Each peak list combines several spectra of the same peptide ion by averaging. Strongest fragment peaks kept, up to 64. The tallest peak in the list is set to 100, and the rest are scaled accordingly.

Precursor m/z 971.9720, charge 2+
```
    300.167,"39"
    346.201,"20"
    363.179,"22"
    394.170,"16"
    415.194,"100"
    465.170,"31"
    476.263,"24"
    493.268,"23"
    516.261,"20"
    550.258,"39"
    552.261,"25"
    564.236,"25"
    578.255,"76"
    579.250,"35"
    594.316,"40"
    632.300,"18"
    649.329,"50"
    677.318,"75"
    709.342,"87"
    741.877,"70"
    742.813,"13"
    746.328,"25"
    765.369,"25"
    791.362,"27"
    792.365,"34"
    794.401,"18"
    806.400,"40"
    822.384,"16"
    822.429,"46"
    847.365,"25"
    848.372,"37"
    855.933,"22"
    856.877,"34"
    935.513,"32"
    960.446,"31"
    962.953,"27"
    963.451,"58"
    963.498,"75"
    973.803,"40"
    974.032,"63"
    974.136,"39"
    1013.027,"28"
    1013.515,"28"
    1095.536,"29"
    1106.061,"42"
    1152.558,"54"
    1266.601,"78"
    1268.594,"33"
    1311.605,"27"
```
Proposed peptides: {"LWDYVNGC(cam)LLDTFQAK": "99%"}
Elemental formula: C89H131N21O26S
Labelled peaks: b2 300.167, y3 346.201, b3 415.194, WDY internal 465.170, y4 493.268, a4 550.258, WDYV internal 564.236, b4 578.255, b4 isotope 579.250, y5 594.316, a5 649.329, b5 677.318, y6 709.342, b6 791.362, y14 2+ 822.384, y7 822.429, b7 848.372, y8 935.513, precursor-H2O 2+ 962.953, precursor-NH3 2+ 963.451, y9 1095.536, y10 1152.558, y11 1266.601

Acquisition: Sample from Zea mays. Fragmented by CID.